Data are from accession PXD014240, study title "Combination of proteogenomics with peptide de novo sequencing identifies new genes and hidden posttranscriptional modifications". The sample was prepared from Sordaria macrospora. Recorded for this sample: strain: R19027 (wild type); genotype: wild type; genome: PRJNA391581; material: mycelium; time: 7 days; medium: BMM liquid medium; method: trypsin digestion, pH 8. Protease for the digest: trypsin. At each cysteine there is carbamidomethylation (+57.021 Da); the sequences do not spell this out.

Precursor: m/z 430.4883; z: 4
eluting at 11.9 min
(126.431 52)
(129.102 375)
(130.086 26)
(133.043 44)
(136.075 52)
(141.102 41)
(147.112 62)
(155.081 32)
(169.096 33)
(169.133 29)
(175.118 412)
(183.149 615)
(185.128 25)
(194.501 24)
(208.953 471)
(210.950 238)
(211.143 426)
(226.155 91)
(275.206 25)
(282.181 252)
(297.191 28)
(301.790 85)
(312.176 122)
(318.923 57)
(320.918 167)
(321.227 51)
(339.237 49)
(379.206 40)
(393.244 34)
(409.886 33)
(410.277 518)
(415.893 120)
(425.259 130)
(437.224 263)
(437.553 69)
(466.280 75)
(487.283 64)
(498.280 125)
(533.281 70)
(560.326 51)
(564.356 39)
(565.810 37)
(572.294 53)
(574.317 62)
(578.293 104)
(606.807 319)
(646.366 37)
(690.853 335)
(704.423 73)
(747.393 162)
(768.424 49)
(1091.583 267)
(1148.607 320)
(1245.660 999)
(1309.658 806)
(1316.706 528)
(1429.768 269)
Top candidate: KPLAPGCARPVM(+15.99)IHR
Chance of being right: 99%
Formula: C74H127N25O18S2 | Share of listed intensity explained: 58% | Bonds covered: 11 of 14 | Protein's organism: Sordaria macrospora | Observed mass: 1717.924 Da | Order not shown by the fragments: K1-P2, A8-R9, P10-V11
Matched peaks: 133.04 -> imm C(cam) | 175.12 -> y1+ | 226.16 -> b2+ | 282.18 -> internal-PLA | 312.18 -> y2+ | 321.23 -> b3-H2O+ | 339.24 -> b3+ | 393.24 -> b4-NH3+ | 410.28 -> b4+ | 425.26 -> y3+ | 437.22 -> y11+++ | 466.28 -> y8-CH4SO++ | 498.28 -> y8++ | 564.36 -> b6+ | 565.81 -> b11-NH3++ | 572.29 -> y4+ | 574.32 -> b11++ | 578.29 -> y9++ | 606.81 -> y10++ | 690.85 -> y12++ | 704.42 -> y6-CH4SO+ | 747.39 -> y13++ | 768.42 -> y6+ | 1091.58 -> y9-CH4SO+ | 1148.61 -> y10-CH4SO+ | 1245.66 -> y11-CH4SO+ | 1309.66 -> y11+
Further peaks fit a co-eluting peptide: HQLPGLASPDKK [z=3] - 147.11 -> y1+ | 275.21 -> y2+ | 379.21 -> b3+ | 487.28 -> y4+ | 533.28 -> b5+ | 646.37 -> b6+